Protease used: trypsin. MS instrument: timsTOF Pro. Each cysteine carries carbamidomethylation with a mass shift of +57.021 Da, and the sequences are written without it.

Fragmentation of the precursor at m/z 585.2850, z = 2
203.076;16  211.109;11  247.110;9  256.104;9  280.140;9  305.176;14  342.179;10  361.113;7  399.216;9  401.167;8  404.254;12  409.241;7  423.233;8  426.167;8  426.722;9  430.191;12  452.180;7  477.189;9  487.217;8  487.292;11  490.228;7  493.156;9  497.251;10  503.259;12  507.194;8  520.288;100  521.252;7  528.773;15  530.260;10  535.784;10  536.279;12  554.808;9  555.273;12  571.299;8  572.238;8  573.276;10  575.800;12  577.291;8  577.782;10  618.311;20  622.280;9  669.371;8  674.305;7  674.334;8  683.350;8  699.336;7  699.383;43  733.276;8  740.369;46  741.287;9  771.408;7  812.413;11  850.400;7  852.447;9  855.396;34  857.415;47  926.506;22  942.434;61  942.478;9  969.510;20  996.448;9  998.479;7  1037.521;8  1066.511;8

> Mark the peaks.
423.233 → y_3 +TFR
520.288 → y_4 +P
683.350 → y_5 +Y
342.179 → y_5^2+
740.369 → y_6 +G
855.396 → y_7 +D
942.434 → y_8 +S
430.191 → b_5
487.217 → b_6 +G
503.259 → y_4-17
1037.521 → y_9-18

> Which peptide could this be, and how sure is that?
GGLSDGYPTFR (confidence 99%)

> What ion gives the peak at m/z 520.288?
mz=520.288; ion=y_4; description=the last 4 residues (PTFR), charge 1+

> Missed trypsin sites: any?
No missed sites.

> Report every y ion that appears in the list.
y3, y4, y5, y6, y7 and y8.

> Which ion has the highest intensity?
The ion observed at m/z 520.288 is y_4. It represents the last 4 residues (PTFR), charge 1+.